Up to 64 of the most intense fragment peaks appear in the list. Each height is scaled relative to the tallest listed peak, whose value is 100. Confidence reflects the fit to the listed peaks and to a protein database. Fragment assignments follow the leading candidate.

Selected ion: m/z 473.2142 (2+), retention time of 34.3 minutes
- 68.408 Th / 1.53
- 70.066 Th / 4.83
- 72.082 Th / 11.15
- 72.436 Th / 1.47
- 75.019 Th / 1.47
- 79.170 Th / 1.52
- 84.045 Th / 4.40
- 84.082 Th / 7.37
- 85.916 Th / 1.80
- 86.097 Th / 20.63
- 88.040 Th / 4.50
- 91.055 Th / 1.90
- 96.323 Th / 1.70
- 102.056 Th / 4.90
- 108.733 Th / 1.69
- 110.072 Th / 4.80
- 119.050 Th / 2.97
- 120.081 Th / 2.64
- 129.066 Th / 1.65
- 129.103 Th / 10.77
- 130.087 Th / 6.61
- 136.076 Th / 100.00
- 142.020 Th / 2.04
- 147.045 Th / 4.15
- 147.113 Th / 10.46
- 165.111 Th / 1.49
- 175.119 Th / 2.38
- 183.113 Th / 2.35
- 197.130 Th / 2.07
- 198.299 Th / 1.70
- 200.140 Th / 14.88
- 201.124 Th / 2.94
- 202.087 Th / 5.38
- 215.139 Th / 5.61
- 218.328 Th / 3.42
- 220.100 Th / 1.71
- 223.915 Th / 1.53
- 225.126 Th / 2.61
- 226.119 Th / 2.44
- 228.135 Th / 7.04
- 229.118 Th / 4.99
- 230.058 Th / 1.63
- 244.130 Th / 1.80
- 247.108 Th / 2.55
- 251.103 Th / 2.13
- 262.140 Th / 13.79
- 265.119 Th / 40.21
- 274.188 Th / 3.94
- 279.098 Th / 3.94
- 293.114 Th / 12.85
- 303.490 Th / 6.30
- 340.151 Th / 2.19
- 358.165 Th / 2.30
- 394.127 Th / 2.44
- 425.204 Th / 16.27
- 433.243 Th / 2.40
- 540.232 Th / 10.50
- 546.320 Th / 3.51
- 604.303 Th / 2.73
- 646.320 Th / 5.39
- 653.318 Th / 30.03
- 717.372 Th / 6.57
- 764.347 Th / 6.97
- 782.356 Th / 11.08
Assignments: y1 +K (147.113); y2 +D (262.140); y3 +Y (425.204); y4 +D (540.232); y5 +L (653.318); y6 +E (782.356); b2 +YE (293.114); y1-H2O (129.103); y1-NH3 (130.087); y2-H2O (244.130); y6-H2O (764.347); a2 (265.119); int LD-CO (201.124); int LD (229.118); int DY-CO (251.103); int DY (279.098); int ELD-H2O (340.151); int ELD (358.165); int DYD (394.127); imm. E-H2O (84.045); imm. K-NH3 (84.082); imm. L/I (86.097); imm. D (88.040); imm. E (102.056); imm. Y (136.076)
Candidates, best first: {"YELDYDK": 0.99}
PTMs: none
Mass error: +1.2 ppm
Share of listed intensity explained: 71%
Bond coverage: 6 of 6
Protein match: IP11040p (Dmel\CG18547, Q9VGF3)
Location: 106-112
Taxon: Drosophila melanogaster
Measured neutral mass: 944.414 Da
Residues whose order the peaks leave open: none

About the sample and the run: This sample is of Drosophila melanogaster origin. Sample details: material: cultured cells; medium: Schneider's Drosophila medium; time: 48 h. Peptides were produced with trypsin as the protease. The instrument was Q Exactive HF, and the fragmentation method was HCD.